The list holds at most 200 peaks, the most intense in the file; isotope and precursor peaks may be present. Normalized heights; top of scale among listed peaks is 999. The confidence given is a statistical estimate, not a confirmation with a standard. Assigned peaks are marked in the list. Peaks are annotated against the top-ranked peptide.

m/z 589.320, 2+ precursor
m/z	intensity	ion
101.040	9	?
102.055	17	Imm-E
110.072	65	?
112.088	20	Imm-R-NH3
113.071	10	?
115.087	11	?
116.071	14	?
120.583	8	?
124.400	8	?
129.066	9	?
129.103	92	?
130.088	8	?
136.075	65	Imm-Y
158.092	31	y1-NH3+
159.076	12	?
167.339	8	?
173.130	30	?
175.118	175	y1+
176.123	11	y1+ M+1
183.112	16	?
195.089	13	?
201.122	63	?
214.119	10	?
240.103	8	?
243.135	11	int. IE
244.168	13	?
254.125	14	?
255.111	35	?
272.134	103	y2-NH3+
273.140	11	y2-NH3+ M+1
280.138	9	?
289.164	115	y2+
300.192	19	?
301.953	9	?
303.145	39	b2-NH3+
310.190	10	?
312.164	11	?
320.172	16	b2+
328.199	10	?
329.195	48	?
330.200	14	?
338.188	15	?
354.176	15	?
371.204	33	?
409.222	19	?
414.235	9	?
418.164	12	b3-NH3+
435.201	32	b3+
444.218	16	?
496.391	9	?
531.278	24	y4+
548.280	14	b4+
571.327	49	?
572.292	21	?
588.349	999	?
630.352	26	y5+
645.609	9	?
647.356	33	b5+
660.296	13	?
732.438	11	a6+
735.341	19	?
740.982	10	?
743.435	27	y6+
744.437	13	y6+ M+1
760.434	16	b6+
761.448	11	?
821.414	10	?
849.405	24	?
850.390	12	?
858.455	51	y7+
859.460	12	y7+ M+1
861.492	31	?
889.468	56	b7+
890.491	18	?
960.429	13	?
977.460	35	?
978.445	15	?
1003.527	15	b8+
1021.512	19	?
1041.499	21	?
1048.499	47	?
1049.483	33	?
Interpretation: YRDLVIENR - 0.99
Modified residues: none
Share of listed intensity explained: 31%
Bond coverage: 7 of 8
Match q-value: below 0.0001
Source protein: Putative succinate-semialdehyde dehydrogenase [NADP(+)] 2 (gabD2, P9WNX7)
Residues: 78-86
Order taken from the database: Y1-R2

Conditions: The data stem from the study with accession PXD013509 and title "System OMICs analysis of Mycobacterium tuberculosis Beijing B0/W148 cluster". Taxon: Mycobacterium tuberculosis. The sample: material: cells; medium: Middlebrook 7H9 with OADC; extract: whole-cell lysate, in-gel trypsin digest. The peptides come from proteins digested with trypsin. Note that the instrument was Q Exactive.